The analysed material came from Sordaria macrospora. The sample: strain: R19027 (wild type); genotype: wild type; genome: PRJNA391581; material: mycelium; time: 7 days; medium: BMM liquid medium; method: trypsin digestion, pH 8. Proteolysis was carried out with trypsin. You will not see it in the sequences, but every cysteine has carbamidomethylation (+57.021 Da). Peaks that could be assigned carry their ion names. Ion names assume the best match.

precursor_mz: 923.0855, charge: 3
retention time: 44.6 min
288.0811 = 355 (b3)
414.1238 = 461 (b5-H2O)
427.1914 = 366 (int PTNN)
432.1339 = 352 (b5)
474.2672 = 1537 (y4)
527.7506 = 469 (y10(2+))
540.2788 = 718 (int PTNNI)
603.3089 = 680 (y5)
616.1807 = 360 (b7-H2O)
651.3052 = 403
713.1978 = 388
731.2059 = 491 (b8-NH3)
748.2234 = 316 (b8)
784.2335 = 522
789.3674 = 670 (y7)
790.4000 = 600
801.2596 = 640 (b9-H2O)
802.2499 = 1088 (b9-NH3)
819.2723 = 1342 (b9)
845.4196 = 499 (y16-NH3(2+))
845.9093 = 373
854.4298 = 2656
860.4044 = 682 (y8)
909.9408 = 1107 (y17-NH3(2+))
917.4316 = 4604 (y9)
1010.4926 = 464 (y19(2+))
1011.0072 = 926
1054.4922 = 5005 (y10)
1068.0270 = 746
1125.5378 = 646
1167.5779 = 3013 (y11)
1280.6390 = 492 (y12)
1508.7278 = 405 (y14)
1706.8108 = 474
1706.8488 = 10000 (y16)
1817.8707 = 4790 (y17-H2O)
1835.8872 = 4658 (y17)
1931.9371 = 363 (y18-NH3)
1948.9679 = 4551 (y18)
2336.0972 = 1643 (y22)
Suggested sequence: N[Deamidated]GDGSSDNAIEPTNNIIHGAGEEPTTR
Confidence in the match: good, 90%
Competing matches: n/a
Formula: C111H175N35O48 | Precursor error: +0.6 ppm | Backbone bonds with an ion: 15 of 26